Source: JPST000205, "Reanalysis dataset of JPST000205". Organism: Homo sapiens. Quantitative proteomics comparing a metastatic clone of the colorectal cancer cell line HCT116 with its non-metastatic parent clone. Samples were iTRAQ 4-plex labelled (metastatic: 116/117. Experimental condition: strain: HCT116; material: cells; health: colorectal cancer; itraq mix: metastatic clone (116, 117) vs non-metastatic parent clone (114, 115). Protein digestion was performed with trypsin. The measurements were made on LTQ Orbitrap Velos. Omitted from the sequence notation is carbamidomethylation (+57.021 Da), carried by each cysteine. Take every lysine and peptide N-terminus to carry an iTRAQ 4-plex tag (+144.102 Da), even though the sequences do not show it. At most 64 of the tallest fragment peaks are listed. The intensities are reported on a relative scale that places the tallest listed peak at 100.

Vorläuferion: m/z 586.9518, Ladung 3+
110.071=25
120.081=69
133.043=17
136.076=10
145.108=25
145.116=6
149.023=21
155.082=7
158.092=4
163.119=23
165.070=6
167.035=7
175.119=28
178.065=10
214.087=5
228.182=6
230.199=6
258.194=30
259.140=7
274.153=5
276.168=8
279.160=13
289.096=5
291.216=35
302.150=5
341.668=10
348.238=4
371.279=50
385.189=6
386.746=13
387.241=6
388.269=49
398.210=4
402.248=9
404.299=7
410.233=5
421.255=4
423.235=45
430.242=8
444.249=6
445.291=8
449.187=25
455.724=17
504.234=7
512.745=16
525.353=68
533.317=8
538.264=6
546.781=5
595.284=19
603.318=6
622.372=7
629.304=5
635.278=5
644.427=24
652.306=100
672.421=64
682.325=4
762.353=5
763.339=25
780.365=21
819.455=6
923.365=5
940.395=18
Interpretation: IIPGFM[Oxidation]CQGGDFTR (secure)
Theoretical neutral mass: 1757.8351 Da | Error: -0.9 ppm | Residues the ladder does not order: P3-G4
Assigned peaks:
120.081: imm. F
133.043: imm. C(cam)
155.082: int. PG
158.092: y(1)-NH3+
175.119: y(1)+
230.199: a(1)+
258.194: b(1)+
259.140: y(2)-NH3+
276.168: y(2)+
289.096: int. CQ
302.150: int. PGF
371.279: b(2)+
423.235: y(3)+
449.187: int. PGFM[Oxidation]
525.353: b(4)+
538.264: y(4)+
595.284: y(5)+
635.278: y(6)-NH3+
644.427: a(5)+
652.306: y(6)+
672.421: b(5)+
762.353: y(7)-H2O+
763.339: y(7)-NH3+
780.365: y(7)+
819.455: b(6)+
923.365: y(8)-NH3+
940.395: y(8)+